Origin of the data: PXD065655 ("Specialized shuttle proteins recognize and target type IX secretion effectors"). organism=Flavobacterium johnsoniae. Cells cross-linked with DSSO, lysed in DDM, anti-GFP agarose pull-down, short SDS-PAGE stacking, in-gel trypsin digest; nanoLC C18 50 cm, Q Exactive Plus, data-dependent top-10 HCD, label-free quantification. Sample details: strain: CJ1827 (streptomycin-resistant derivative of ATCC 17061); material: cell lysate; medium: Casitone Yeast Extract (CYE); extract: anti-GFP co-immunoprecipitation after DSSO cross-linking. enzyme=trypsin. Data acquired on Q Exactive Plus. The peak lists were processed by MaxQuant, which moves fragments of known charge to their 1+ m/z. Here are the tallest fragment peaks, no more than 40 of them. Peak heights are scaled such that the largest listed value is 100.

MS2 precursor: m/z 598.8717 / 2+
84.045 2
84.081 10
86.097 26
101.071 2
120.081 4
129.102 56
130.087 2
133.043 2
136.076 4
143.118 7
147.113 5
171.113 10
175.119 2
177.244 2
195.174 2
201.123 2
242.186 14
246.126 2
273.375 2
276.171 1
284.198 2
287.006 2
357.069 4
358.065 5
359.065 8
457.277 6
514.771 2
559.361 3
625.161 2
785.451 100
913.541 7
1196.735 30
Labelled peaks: 84.045 [E-H2O immonium], 84.081 [K-NH3 immonium], 86.097 [L/I immonium], 143.118 [a(2)], 171.113 [b(2)], 175.119 [y(1)], 242.186 [int. LK], 276.171 [y(2)], 284.198 [b(3)], 457.277 [y(8)++], 559.361 [y(5)], 785.451 [y(7)], 913.541 [y(8)], 1196.735 [prec]
Rank 1: GILKPEGLLTR
Probability: 0.99
Theoretical neutral mass: 1195.7289 Da | Precursor error: -0.0 ppm | Matched intensity: 68% | Bonds covered: 6 of 10 | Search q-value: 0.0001 | Precursor neutral mass: 1195.729 Da | Residues whose order the peaks leave open: G1-I2, P5-E6, G7-L9